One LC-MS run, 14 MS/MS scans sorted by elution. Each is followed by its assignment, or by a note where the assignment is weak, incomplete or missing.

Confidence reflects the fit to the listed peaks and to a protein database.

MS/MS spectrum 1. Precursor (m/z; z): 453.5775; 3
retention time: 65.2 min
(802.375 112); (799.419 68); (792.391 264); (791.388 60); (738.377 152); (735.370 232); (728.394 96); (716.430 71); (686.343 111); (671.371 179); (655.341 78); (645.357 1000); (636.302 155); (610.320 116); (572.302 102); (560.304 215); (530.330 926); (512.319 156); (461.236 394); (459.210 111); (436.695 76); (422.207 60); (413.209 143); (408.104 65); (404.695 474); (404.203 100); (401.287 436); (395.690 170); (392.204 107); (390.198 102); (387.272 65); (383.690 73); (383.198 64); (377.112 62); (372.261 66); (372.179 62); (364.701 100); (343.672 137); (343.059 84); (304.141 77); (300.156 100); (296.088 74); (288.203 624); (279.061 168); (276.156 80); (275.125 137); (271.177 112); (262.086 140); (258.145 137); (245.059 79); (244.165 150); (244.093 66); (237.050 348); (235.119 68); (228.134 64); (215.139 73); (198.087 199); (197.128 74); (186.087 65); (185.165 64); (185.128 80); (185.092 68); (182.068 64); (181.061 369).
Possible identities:
#1 SPHHINLVANEK [99%]
Chemical formula: C59H95N19O18; Calculated monoisotopic mass: 1357.7102 Da; Explained intensity: 14%; Backbone bonds with an ion: 7 of 11; Order not fixed by the main ion series: S1-P2, I5-N6, E11-K12
Fragment matches:
y2: 276.16
y3: 390.20
y4: 461.24
y5: 560.30
b2: 185.09
b4: 459.21
b6: 686.34
b6++: 343.67
b7: 799.42
y2-H2O: 258.15
b3-H2O: 304.14

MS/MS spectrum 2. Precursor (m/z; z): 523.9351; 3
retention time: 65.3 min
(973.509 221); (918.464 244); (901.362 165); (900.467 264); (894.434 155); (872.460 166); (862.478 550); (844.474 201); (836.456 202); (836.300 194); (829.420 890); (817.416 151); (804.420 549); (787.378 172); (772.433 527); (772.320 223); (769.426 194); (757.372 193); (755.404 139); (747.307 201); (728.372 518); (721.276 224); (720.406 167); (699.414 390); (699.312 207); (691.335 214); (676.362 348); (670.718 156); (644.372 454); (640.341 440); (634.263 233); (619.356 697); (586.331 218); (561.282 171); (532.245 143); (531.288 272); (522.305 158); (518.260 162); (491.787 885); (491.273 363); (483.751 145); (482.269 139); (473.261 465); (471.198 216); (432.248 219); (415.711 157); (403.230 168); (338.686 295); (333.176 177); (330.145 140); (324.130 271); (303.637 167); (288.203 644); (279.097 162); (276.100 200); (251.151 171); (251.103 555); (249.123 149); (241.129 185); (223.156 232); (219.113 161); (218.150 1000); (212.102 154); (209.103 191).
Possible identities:
#1 KQEEIEHPFVGEK [90%]
Chemical formula: C70H108N18O23; Calculated monoisotopic mass: 1568.7835 Da; Explained intensity: 9%; Backbone bonds with an ion: 4 of 12; Order not fixed by the main ion series: K1-E6, P8-F9, G11-K13
Fragment matches:
y3: 333.18
y4: 432.25
y6: 676.36
y6++: 338.69
b6: 757.37
b7: 894.43
b4-H2O++: 249.12
p-NH3+++: 518.26

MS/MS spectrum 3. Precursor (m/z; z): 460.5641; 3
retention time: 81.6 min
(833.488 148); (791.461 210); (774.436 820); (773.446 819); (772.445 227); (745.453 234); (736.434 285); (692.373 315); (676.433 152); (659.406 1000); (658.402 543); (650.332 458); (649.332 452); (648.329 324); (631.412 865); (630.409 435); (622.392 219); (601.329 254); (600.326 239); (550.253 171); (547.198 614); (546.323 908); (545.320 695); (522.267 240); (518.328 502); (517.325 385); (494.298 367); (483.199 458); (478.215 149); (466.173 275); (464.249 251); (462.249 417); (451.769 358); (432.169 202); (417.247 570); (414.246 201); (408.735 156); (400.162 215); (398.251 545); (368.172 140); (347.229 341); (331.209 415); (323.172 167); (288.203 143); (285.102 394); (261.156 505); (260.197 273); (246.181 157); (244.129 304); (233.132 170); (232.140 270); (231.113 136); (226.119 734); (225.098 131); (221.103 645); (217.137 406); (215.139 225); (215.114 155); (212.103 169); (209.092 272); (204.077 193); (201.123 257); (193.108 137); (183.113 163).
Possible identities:
#1 M[+15.9949]HFDPNKFTVK [99%]
Chemical formula: C63H94N16O17S; Calculated monoisotopic mass: 1378.6704 Da; Explained intensity: 21%; Backbone bonds with an ion: 8 of 10; Order not fixed by the main ion series: M1-H2, V10-K11
Fragment matches:
y2: 246.18
y3: 347.23
y4: 494.30
y5: 622.39
y6: 736.43
y7: 833.49
y7++: 417.25
b2: 285.10
b3: 432.17
b4: 547.20
y7-NH3++: 408.74
b2-CH4SO: 221.10
b3-CH4SO: 368.17
b4-CH4SO: 483.20

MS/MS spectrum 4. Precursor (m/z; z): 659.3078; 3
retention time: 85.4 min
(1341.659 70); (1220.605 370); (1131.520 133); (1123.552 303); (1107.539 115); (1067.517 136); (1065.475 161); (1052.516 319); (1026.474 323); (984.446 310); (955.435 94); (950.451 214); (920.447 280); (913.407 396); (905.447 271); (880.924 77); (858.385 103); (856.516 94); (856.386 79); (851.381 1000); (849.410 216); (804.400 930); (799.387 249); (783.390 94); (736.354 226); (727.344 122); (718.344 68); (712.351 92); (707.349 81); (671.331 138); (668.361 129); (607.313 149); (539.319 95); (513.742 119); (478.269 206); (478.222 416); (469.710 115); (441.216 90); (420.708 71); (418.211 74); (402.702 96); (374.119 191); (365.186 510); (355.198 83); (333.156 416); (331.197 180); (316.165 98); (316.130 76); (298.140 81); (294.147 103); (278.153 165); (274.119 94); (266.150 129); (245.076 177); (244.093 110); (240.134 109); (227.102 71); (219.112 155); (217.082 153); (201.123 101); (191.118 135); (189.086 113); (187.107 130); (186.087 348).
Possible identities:
#1 APEKLEDQDVDEEISMK [99%]
Chemical formula: C82H134N20O34S; Calculated monoisotopic mass: 1974.9092 Da; Explained intensity: 33%; Backbone bonds with an ion: 12 of 16; Order not fixed by the main ion series: A1-E3, K4-L5, M16-K17
Fragment matches:
y2: 278.15
y3: 365.19
y4: 478.27
y5: 607.31
y6: 736.35
y7: 851.38
y8: 950.45
y9: 1065.48
b3: 298.14
b5: 539.32
b6: 668.36
b7: 783.39
b9: 1026.47
b9++: 513.74
y6-H2O: 718.34
b10-H2O: 1107.54
int(PEK): 355.20
int(DEE): 374.12
int(PEKLED): 712.35
Another precursor seems to contribute: NAFAGESQAFM[+15.9949]K/2 at m/z 658.80, with b2 186.09, y2 294.15, b3 333.16, y3 441.22, y6 727.34, y7 856.39, y8 913.41, y9 984.45, y10 1131.52

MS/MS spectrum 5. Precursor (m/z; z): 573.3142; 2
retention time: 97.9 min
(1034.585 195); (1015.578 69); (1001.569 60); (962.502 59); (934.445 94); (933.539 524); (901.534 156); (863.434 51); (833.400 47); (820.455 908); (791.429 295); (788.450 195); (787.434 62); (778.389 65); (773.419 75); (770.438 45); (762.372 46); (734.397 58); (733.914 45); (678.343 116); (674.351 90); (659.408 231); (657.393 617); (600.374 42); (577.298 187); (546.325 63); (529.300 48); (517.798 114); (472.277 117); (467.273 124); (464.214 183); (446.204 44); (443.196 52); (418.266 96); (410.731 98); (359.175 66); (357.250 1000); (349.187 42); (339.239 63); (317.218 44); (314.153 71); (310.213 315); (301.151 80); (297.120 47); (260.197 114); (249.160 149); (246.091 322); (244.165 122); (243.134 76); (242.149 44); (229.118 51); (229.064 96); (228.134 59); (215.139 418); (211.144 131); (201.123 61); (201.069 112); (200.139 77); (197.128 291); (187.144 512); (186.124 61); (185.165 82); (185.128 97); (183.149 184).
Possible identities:
#1 LAVETGSMLPK [80%]
#2 other [20%]
Fragment matches:
y2: 244.17
y3: 357.25
b2: 185.13
y3-H2O: 339.24

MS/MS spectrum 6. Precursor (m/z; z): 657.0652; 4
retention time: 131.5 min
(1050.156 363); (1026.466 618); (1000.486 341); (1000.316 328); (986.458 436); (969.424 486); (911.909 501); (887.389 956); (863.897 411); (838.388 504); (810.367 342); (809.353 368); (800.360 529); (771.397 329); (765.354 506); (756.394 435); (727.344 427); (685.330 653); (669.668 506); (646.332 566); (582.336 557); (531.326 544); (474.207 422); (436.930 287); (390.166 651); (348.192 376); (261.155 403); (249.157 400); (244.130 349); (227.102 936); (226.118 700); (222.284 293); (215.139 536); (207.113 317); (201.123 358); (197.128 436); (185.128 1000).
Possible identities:
#1 LAFDKIDGFAEHGHTVSDGFYGNK [90%]
Chemical formula: C119H169N31O37; Calculated monoisotopic mass: 2624.2296 Da; Explained intensity: 32%; Backbone bonds with an ion: 9 of 23; Order not fixed by the main ion series: L1-A2, D4-I6, G8-T15, G19-G22, N23-K24
Fragment matches:
y2: 261.16
y6: 685.33
y7: 800.36
y8: 887.39
y9: 986.46
y17++: 911.91
y18++: 969.42
y21+++: 765.35
b2: 185.13
y2-NH3: 244.13

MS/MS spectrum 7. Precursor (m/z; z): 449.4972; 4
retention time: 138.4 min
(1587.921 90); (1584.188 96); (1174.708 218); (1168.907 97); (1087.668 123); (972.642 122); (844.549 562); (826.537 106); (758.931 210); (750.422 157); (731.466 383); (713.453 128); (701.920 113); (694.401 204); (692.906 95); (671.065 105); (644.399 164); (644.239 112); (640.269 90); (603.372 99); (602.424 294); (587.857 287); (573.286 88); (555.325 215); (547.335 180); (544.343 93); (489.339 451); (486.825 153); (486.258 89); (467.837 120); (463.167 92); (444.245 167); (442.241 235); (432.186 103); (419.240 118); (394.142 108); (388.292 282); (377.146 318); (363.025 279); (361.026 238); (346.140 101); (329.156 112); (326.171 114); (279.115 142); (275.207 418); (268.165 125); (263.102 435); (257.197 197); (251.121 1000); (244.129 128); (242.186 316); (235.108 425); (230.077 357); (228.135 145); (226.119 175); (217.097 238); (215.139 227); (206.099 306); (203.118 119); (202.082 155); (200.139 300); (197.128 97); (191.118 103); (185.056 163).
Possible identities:
#1 MFDNLSDKLELTLKK [99%]
Chemical formula: C80H135N19O25S; Calculated monoisotopic mass: 1793.9597 Da; Explained intensity: 68%; Backbone bonds with an ion: 12 of 14; Order not fixed by the main ion series: M1-F2
Fragment matches:
y2: 275.21
y3: 388.29
y4: 489.34
y5: 602.42
y6: 731.47
y7: 844.55
y8: 972.64
y8++: 486.83
y9: 1087.67
y9++: 544.34
y10: 1174.71
y10++: 587.86
y11++: 644.40
y13++: 758.93
b2: 279.12
b3: 394.14
y2-H2O: 257.20
y6-H2O: 713.45
y7-H2O: 826.54
y12-NH3++: 692.91
y13-NH3++: 750.42
a2: 251.12
int(LT-H2O): 197.13
int(NL-CO): 200.14
int(DN-CO): 202.08
int(LT): 215.14
int(NL): 228.14
int(DN): 230.08
int(FD-CO): 235.11
int(KL): 242.19
int(DK): 244.13
int(FD): 263.10
int(FDN): 377.15
int(LSDK): 444.25
int(DKLE): 486.26

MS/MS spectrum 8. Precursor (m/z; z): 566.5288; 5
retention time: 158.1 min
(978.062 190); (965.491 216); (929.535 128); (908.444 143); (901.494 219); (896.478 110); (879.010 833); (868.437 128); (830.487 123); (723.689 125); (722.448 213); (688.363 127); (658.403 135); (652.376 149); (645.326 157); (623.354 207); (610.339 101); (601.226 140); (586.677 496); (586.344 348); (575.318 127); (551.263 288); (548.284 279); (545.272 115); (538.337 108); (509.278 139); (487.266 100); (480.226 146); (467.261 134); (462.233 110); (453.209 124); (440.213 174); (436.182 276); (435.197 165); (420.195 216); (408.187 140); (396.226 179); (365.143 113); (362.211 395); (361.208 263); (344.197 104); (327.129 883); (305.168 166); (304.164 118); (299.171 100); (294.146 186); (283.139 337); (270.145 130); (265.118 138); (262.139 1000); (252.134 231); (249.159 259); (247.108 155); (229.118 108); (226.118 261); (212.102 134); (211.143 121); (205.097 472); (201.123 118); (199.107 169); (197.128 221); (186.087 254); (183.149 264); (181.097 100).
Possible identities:
#1 ANIYIVTVPTPTDKHNRPVLTPLIR [90%]
Chemical formula: C129H214N36O35; Calculated monoisotopic mass: 2827.6072 Da; Explained intensity: 23%; Backbone bonds with an ion: 10 of 24; Order not fixed by the main ion series: A1-N2, V6-V8, T12-D13, H15-R25
Fragment matches:
y11++: 658.40
y12++: 722.45
y14++: 830.49
y15++: 879.01
y15+++: 586.34
y16++: 929.54
y17++: 978.06
y17+++: 652.38
b2: 186.09
b3: 299.17
b4: 462.23
b5: 575.32
y15+++ 13C: 586.68

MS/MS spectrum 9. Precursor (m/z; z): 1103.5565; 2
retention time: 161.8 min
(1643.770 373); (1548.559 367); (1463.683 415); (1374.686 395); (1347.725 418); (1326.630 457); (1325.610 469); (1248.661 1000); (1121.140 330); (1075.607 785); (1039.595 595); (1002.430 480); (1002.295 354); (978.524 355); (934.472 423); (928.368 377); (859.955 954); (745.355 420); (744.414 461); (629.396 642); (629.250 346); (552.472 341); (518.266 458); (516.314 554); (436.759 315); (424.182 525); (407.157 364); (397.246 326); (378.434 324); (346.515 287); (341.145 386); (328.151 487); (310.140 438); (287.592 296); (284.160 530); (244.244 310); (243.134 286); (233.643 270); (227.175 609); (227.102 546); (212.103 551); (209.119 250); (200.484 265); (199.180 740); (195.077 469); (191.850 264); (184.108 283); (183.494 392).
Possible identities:
#1 NPETFGVNVGNVSFDLAQAVK [90%]
Chemical formula: C98H152N26O32; Calculated monoisotopic mass: 2205.1066 Da; Explained intensity: 32%; Backbone bonds with an ion: 8 of 20; Order not fixed by the main ion series: N1-P2, T4-V7, G10-V12, S13-D15, A17-K21
Fragment matches:
y5: 516.31
y6: 629.40
y9: 978.52
y12: 1248.66
y13: 1347.73
b2: 212.10
b3: 341.15
b7: 745.36
b2-NH3: 195.08
b4-H2O: 424.18
b6-NH3: 629.25
a2: 184.11
int(PET-H2O): 310.14
int(PET): 328.15

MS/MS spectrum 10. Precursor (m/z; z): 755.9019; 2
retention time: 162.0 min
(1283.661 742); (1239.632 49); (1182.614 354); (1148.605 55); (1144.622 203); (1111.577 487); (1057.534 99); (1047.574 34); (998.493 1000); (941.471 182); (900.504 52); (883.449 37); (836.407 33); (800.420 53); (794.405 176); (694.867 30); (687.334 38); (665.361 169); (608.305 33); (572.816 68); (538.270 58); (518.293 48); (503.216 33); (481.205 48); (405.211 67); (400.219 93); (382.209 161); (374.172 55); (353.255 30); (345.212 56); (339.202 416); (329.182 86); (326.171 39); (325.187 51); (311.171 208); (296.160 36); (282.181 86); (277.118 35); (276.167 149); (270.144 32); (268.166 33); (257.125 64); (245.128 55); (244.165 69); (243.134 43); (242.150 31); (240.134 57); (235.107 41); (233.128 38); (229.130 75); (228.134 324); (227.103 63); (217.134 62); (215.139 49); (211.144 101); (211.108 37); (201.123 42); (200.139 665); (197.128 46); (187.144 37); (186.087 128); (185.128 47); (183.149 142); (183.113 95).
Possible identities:
#1 NITALGFEFIETR [99%]
Chemical formula: C69H107N17O21; Calculated monoisotopic mass: 1509.7827 Da; Explained intensity: 66%; Backbone bonds with an ion: 10 of 12; Order not fixed by the main ion series: N1-I2, T12-R13
Fragment matches:
y2: 276.17
y3: 405.21
y4: 518.29
y5: 665.36
y6: 794.41
y7: 941.47
y8: 998.49
y9: 1111.58
y10: 1182.61
y11: 1283.66
b2: 228.13
b3: 329.18
b4: 400.22
b2-NH3: 211.11
b3-H2O: 311.17
b4-H2O: 382.21
a2: 200.14
int(AL): 185.13
int(IT-CO): 187.14
int(IT-H2O): 197.13
int(IT): 215.14
int(ALG): 242.15
int(IE): 243.13
int(FE): 277.12
int(GFEF): 481.21

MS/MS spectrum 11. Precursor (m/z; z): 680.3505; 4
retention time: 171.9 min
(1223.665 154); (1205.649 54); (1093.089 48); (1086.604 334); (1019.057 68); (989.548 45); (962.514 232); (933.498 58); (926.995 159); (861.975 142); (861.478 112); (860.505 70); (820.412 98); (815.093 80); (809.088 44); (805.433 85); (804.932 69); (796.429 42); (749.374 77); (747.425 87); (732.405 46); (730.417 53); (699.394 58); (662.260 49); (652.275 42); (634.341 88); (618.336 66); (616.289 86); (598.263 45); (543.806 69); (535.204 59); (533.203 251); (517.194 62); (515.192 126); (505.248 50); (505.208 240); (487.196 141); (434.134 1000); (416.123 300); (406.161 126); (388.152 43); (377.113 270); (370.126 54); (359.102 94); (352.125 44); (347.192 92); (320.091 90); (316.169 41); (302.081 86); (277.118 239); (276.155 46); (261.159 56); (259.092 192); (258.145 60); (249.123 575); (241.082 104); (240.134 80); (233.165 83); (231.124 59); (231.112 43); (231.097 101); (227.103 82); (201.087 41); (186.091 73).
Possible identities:
#1 FEEEFLAMLEQKHPEILSSIAEK [99%]
Chemical formula: C123H192N28O39S; Calculated monoisotopic mass: 2717.3622 Da; Explained intensity: 41%; Backbone bonds with an ion: 16 of 22; Order not fixed by the main ion series: F1-E2, E10-K12, S18-I20, E22-K23
Fragment matches:
y2: 276.16
y3: 347.19
y6: 634.34
y7: 747.43
y8: 860.51
y9: 989.55
y10: 1086.60
y10++: 543.81
y11: 1223.67
y14++: 804.93
y15++: 861.48
y16++: 927.00
y16+++: 618.34
y17++: 962.51
y18++: 1019.06
b2: 277.12
b3: 406.16
b4: 535.20
y2-H2O: 258.15
y11-H2O: 1205.65
b3-H2O: 388.15
b4-H2O: 517.19
a2: 249.12
int(LAM): 316.17
y14++ 13C: 805.43
y15++ 13C: 861.98

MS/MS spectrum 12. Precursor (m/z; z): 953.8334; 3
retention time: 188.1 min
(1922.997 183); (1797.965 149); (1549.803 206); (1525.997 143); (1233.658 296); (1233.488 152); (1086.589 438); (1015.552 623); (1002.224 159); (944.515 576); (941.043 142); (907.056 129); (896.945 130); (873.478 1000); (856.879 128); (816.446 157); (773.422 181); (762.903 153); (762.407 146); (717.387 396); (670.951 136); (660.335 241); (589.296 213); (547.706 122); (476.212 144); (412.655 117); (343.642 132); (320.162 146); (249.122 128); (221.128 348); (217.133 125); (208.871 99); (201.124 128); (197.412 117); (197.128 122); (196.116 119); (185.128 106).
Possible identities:
#1 TFSGTIAIFSTAIGGTTFAAAGVTEQLAR [90%]
Chemical formula: C128H203N33O41; Calculated monoisotopic mass: 2858.4814 Da; Explained intensity: 64%; Backbone bonds with an ion: 8 of 28; Order not fixed by the main ion series: T1-F2, S3-I13, G14-T17, G22-V23, T24-R29
Fragment matches:
y6: 717.39
y8: 873.48
y9: 944.52
y10: 1015.55
y11: 1086.59
y12: 1233.66
y16: 1549.80
b2: 249.12
b5-H2O: 476.21
b6-H2O: 589.30
b7-H2O: 660.34
b8-H2O: 773.42
a2: 221.13
int(IA): 185.13
int(VT): 201.12
int(TFA): 320.16

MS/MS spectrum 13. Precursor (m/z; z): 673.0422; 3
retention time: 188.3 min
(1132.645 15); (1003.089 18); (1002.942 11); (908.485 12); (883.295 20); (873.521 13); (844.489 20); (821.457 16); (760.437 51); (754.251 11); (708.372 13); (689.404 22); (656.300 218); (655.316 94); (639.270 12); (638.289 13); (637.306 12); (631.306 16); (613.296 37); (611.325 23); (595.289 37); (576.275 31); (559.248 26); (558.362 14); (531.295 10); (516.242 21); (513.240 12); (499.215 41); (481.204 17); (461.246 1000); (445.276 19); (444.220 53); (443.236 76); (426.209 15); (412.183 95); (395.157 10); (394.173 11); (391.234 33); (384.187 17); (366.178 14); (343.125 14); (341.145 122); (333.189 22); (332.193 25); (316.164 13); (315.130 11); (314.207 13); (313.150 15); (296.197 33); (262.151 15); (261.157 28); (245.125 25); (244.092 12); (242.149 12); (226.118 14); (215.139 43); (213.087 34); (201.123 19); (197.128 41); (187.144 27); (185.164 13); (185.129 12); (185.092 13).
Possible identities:
#1 ITVLGAGSWGTTLAMLLANK [90%]
Chemical formula: C91H153N23O26S; Calculated monoisotopic mass: 2016.1078 Da; Explained intensity: 12%; Backbone bonds with an ion: 10 of 19; Order not fixed by the main ion series: I1-T2, L4-W9, G10-T12, N19-K20
Fragment matches:
y2: 261.16
y3: 332.19
y4: 445.28
y5: 558.36
y6: 689.40
y7: 760.44
y8: 873.52
y11: 1132.65
b2: 215.14
b3: 314.21
b2-H2O: 197.13
b3-H2O: 296.20
a2: 187.14

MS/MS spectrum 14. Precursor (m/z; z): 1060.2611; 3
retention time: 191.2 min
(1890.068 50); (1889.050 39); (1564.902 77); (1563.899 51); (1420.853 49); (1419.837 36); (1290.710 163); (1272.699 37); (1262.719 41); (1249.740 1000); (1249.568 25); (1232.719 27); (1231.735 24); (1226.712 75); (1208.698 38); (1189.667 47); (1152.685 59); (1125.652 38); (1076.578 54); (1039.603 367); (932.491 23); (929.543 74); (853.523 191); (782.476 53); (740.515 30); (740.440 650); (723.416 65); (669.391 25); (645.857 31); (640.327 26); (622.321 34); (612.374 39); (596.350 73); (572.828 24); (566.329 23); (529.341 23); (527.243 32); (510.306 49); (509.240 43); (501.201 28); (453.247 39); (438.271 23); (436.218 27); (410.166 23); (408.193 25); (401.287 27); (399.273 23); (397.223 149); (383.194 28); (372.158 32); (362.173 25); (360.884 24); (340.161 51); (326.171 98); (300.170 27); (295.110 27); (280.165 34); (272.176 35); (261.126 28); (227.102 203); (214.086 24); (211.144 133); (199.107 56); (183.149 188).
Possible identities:
#1 KLGAELGLFM[+15.9949]LTPEVGSGLPIWLPNGAIIR [99%]
Chemical formula: C148H240N36O39S; Calculated monoisotopic mass: 3177.7624 Da; Explained intensity: 89%; Backbone bonds with an ion: 16 of 29; Order not fixed by the main ion series: K1-L6, P13-V15, G16-S17, G18-L19, P24-N25, G26-A27, I28-R30
Fragment matches:
y3: 401.29
y5: 529.34
y7: 740.44
y8: 853.52
y9: 1039.60
y10: 1152.69
y11: 1249.74
y13: 1419.84
y15: 1563.90
y18: 1889.05
b6: 612.37
b7: 669.39
b8: 782.48
b9: 929.54
b10: 1076.58
b11: 1189.67
b12: 1290.71
b12++: 645.86
y7-NH3: 723.42
y11-NH3: 1232.72
b12-CH4SO: 1226.71
b12-H2O: 1272.70
a12: 1262.72
int(LP-CO): 183.15
int(TP): 199.11
int(LP): 211.14
int(PE): 227.10
int(M[+15.9949]L): 261.13
int(IW-CO): 272.18
int(FM[+15.9949]): 295.11
int(IW): 300.17
int(PEV): 326.17
int(PNGA): 340.16
int(M[+15.9949]LT): 362.17
int(PEVG): 383.19
int(PIW): 397.22
int(LFM[+15.9949]): 408.19
int(PNGAI): 453.25
int(FM[+15.9949]LT): 509.24
int(LPIW): 510.31
int(PEVGSG): 527.24
int(PNGAII): 566.33
y13 13C: 1420.85
y15 13C: 1564.90
y18 13C: 1890.07

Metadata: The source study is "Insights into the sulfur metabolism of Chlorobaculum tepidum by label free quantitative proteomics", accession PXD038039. Species of origin: Chlorobaculum tepidum TLS. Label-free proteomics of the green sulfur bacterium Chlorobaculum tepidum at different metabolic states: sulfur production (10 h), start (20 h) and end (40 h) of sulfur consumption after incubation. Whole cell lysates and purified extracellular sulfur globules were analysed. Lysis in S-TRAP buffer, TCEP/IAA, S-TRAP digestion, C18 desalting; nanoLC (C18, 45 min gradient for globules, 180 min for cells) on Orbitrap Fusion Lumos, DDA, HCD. Recorded for this sample: material: whole cell lysate; time: 20 hours post incubation. Proteins were subjected to digestion with trypsin. Precursor fragmentation: HCD.